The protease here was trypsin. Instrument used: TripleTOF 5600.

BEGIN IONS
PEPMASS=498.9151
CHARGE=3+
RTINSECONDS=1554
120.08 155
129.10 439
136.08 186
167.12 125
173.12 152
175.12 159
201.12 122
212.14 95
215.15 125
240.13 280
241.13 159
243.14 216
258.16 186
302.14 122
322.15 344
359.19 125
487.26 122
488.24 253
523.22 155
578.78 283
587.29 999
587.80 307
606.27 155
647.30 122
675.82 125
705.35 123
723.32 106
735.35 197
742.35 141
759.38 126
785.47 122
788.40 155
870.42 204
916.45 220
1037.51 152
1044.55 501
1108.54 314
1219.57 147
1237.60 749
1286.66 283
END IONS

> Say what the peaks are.
- 587.29: b11++
- 1237.60: y10
- 1044.55: b10
- 322.15: y2
- 1108.54: y9
- 578.78: b11-NH3++
- 1286.66: y11-CH4SO
- 240.13: b3-H2O
- 243.14: int LE
- 175.12: y1
- 1037.51: y8
- 1219.57: y10-H2O
- 675.82: y11++
- 201.12: int SL

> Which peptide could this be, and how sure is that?
GSLEATLRDTEM(+15.99)R [very likely]

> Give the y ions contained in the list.
y1, y2, y8, y9, y10 and y11.

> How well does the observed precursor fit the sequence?
Calculated m/z: 498.9121; error: +6.1 ppm.